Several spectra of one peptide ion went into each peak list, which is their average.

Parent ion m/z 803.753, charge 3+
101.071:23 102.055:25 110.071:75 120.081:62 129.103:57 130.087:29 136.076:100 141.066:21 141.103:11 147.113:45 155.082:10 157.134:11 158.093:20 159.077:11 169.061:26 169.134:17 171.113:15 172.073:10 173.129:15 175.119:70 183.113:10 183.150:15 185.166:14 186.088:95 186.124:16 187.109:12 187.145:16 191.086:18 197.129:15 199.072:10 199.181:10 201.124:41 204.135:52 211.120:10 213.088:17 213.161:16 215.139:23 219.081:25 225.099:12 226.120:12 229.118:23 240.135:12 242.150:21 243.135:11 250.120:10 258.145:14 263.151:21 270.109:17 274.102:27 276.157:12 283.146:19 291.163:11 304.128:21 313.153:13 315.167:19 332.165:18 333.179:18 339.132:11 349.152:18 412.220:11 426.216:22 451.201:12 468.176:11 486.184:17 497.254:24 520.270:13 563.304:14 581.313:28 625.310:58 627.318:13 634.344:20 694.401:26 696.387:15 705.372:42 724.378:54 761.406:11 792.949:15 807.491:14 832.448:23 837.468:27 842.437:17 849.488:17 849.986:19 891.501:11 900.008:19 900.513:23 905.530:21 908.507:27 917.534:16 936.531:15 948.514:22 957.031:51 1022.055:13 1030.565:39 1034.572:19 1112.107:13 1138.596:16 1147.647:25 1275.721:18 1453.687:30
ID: AN(deam)YFNTLNLRQQLAQLGKC(cam)R
Estimated probability: 85%
Also possible: ANYFN(deam)TLNLRQQLAQLGKC(cam)R (10%)
Matched intensity: 26%
Cleavages seen: 10 of 19
Species: Escherichia coli
Residues the ladder does not order: A1-N2, N8-L13, Q15-L16, G17-C19
What each peak is (first sequence): 101.071: Q immonium | 120.081: F immonium | 136.076: Y immonium | 158.093: y1-NH3 | 159.077: a2 | 169.061: b2-H2O | 175.119: y1 | 520.270: y4 | 761.406: y6 | 792.949: y13²⁺ | 832.448: y7 | 849.488: y14²⁺ | 849.986: y14²⁺+i | 891.501: y15-NH3²⁺ | 900.008: y15²⁺ | 900.513: y15²⁺+i | 948.514: y16-NH3²⁺ | 957.031: y16²⁺ | 1022.055: y17-NH3²⁺ | 1030.565: y17²⁺ | 1112.107: y18²⁺

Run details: The sample is from Escherichia coli. Fragmentation was carried out by HCD.